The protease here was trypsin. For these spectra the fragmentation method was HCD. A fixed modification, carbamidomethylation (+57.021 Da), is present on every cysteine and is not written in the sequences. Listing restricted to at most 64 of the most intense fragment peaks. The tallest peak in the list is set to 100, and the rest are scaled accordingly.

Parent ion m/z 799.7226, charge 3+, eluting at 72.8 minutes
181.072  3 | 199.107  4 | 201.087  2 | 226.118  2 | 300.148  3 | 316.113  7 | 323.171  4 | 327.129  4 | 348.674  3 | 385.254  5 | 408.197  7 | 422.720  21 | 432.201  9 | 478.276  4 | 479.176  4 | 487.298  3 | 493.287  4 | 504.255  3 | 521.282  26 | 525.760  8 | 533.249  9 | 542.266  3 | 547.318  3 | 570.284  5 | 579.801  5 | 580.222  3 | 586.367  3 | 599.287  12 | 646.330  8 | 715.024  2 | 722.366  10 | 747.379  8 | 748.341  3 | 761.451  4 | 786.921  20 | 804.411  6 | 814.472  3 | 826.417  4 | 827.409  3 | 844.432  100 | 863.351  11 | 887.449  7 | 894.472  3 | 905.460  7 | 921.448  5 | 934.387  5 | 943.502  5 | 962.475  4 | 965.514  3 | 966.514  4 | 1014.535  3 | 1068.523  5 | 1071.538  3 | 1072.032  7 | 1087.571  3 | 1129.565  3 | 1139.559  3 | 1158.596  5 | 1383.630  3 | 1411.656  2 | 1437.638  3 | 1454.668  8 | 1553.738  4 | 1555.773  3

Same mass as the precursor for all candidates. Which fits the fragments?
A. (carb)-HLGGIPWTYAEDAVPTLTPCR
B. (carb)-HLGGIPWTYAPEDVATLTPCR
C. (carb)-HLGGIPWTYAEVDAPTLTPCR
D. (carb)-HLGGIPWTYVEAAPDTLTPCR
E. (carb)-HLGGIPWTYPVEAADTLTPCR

Answer: A

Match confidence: 99%
Explained peaks:
181.072  b_1
199.107  internal PT
201.087  internal AE
316.113  internal AED
408.197  b_4
422.720  y_7²⁺
432.201  y_3
479.176  internal YAED
493.287  a_5
521.282  b_5
525.760  b_9-H2O²⁺
533.249  y_4
570.284  b_10²⁺
646.330  y_5
747.379  y_6
804.411  b_7
826.417  y_7-H2O
827.409  y_7-NH3
844.432  y_7
887.449  b_8-H2O
905.460  b_8
943.502  y_8
1014.535  y_9
1068.523  b_9
1129.565  y_10
1139.559  b_10
1383.630  b_12
1454.668  b_13
1553.738  b_14